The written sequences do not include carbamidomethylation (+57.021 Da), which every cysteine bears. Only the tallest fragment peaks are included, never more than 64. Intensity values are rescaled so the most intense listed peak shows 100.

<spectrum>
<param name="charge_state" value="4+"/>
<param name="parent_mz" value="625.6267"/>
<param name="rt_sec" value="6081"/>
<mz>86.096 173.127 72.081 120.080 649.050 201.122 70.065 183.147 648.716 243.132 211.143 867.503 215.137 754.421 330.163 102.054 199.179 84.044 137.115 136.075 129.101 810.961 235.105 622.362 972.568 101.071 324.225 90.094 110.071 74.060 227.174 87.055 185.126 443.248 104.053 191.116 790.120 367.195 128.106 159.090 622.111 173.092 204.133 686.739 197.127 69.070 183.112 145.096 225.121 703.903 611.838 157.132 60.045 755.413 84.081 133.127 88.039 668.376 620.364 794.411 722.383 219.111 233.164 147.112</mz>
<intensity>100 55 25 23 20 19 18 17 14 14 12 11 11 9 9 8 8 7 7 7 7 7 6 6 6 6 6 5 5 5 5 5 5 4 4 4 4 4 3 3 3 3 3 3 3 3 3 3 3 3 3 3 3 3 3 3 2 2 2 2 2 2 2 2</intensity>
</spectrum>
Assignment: SLELLPIILTALATKKENLAYGK [almost certain]
Mods: none; Chemical formula: C116H199N27O33; Bonds covered: 13 of 22; Source protein: Fanconi anemia group I protein (FANCI, Q9NVI1)
Peak labels:
86.096  immonium L/I
173.127  a2
649.050  y18^3 13C
201.122  b2
70.065  immonium P
183.147  internal LP-28
648.716  y18^3
243.132  internal LE
211.143  internal LP
867.503  y16^2
215.137  internal LT
754.421  y14^2
330.163  b3
102.054  immonium E
199.179  internal LL-28
84.044  immonium E-18
136.075  immonium Y
129.101  y1-18
810.961  y15^2
235.105  internal AY
972.568  y18^2
324.225  internal LLP
74.060  y1^2
227.174  internal LL
87.055  immonium N
185.126  internal AL
443.248  b4
367.195  y3
173.092  internal TA
204.133  y2
197.127  internal LT-18
183.112  b2-18
145.096  internal TA-28
225.121  internal LE-18
703.903  y13^2
611.838  y11^2
157.132  internal AL-28
60.045  a1
84.081  immonium K-17
668.376  y12^2
147.112  y1

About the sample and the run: The sample was taken from Homo sapiens. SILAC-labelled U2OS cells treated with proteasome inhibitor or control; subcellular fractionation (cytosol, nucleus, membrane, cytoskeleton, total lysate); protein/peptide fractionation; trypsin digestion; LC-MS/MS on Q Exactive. Cleaved with trypsin. The fragmentation method was HCD.